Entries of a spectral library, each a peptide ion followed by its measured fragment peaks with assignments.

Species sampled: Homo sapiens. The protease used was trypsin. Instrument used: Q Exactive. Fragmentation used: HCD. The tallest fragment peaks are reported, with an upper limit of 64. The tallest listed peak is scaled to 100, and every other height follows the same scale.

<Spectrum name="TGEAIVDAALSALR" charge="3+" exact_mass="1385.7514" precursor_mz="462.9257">
<mz_array>360.029 446.271 359.028 559.356 175.119 359.157 630.394 167.055 430.090 359.240 159.077 157.134 185.129 120.081 444.246 288.119 361.028 258.109 472.240 129.102 271.177 816.449 201.087 136.076 223.063 187.071 102.055 686.332 225.044 96.993 341.144 1218.901 1276.647 159.090 215.102 110.072 131.082 299.060 908.462 701.433 168.056 223.640 1119.691 121.898 323.339 295.054 99.632 141.980 133.726</mz_array>
<intensity_array>100 84 53 40 36 29 23 22 22 20 20 19 18 18 17 16 14 13 13 12 8 7 7 7 7 6 6 6 5 5 5 4 4 4 4 4 4 4 4 4 4 3 3 3 3 3 3 3 3</intensity_array>
<label>"" "y(4)" "" "y(5)" "y(1)" "b(4)" "y(6)" "" "" "y(3)" "b(2)" "internal AI-CO" "internal AI" "" "a(5)" "b(3)" "" "internal GEA" "b(5)" "" "y(2)-NH3" "" "internal EA" "" "" "internal GE" "Imm-E" "b(7)" "" "" "b(4)-H2O" "" "" "" "internal VD" "" "a(2)" "" "" "y(7)" "" "y(4)²⁺" "" "" "" "" "" "" ""</label>
</Spectrum>
Match confidence: 99%

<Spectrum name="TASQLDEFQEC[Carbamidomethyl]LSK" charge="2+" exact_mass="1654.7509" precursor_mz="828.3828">
<mz_array>136.075 120.081 129.103 175.119 203.102 173.092 216.097 231.098 159.091 201.087 185.091 1155.521 234.145 183.113 213.087 147.112 169.060 1025.971 145.097 1133.033 130.086 246.126 247.371 1126.535 911.434 429.247 636.298 507.254 362.203 242.149 140.070 1128.054 225.122 518.286 274.118 258.143 133.951 403.445 282.186 347.137 201.125 159.076</mz_array>
<intensity_array>100 100 98 74 69 61 61 60 30 25 23 22 21 20 19 17 17 17 16 16 16 16 16 16 16 15 15 15 15 15 15 15 15 15 14 13 12 12 12 12 12 10</intensity_array>
<label>"" "Imm-F" "y(1)-H2O" "" "" "b(2)" "" "" "" "" "" "y(9)" "y(2)" "" "" "y(1)" "" "" "a(2)" "" "y(1)-NH3" "" "" "" "y(7)" "" "y(5)" "y(4)" "" "" "" "" "" "" "" "" "" "" "" "" "" ""</label>
</Spectrum>
Match confidence: 99%